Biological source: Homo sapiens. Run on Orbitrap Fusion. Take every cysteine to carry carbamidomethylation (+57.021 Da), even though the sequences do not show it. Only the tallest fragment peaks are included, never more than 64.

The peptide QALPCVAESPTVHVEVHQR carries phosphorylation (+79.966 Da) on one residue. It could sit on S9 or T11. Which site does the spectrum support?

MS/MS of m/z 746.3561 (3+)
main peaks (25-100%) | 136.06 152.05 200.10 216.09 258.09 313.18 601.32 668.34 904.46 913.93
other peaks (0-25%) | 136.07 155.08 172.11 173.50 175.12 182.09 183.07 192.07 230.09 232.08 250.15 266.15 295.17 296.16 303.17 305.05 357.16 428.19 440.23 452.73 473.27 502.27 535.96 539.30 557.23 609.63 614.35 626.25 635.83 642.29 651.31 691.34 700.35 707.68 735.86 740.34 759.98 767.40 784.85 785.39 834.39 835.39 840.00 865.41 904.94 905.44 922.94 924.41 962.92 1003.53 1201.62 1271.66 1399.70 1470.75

The peptide is QALPCVAES[Phospho]PTVHVEVHQR; the site is S9. The ions y10^2 at 601.32 and y10 at 1201.62 fit S9 and not T11.

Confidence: 0.99
Annotation: 172.11 -> a2 | 175.12 -> y1 | 182.09 -> b2-H2O | 183.07 -> b2-NH3 | 200.10 -> b2 | 230.09 -> PC-CO internal | 258.09 -> PC internal | 295.17 -> b3-H2O | 296.16 -> b3-NH3 | 303.17 -> y2 | 313.18 -> b3 | 357.16 -> PCV internal | 428.19 -> PCVA internal | 440.23 -> y3 | 452.73 -> y7^2 | 502.27 -> y8^2 | 539.30 -> y4 | 557.23 -> PCVAE internal | 601.32 -> y10^2 | 635.83 -> y11-H3PO4^2 | 642.29 -> y16^3 | 651.31 -> b6-H2O | 668.34 -> y5 | 700.35 -> y12-H3PO4^2 | 735.86 -> y13-H3PO4^2 | 740.34 -> p-H2O^3 | 767.40 -> y6 | 784.85 -> y13^2 | 785.39 -> y14-H3PO4^2 | 834.39 -> y14^2 | 865.41 -> y15-H3PO4^2 | 904.46 -> y7 | 913.93 -> y16-H3PO4^2 | 962.92 -> y16^2 | 1003.53 -> y8 | 1201.62 -> y10 | 1399.70 -> y12-H3PO4 | 1470.75 -> y13-H3PO4